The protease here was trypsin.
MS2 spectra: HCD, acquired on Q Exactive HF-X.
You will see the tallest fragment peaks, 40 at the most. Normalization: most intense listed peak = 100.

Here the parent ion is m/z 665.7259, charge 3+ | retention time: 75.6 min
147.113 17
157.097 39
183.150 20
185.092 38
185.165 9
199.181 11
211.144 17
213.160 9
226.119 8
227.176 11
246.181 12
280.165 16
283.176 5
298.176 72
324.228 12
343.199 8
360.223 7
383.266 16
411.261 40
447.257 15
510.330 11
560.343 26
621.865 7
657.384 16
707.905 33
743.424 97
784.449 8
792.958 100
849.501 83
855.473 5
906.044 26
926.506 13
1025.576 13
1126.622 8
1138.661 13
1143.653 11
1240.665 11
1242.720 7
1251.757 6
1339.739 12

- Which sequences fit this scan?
  SPILVATAVAARGLDISNVK, probability 99%

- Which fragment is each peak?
  147.113: y1; 157.097: a2; 183.150: PI-CO internal; 185.092: b2; 185.165: LV-CO internal; 199.181: IL-CO internal; 211.144: PI internal; 213.160: LV internal; 227.176: IL internal; 246.181: y2; 280.165: b3-H2O; 298.176: b3; 324.228: PIL internal; 343.199: y3-NH3; 360.223: y3; 383.266: a4; 411.261: b4; 447.257: y4; 510.330: b5; 560.343: y5; 621.865: y12^2; 657.384: y13^2; 707.905: y14^2; 743.424: y15^2; 784.449: y16-NH3^2; 792.958: y16^2; 849.501: y17^2; 906.044: y18^2; 1126.622: y11-NH3; 1143.653: y11; 1242.720: y12

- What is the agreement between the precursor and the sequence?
  We calculate m/z 665.7248, so the error is +1.7 ppm.

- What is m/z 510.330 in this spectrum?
  m/z 510.330 represents b5, namely the first 5 residues (SPILV), charge 1+.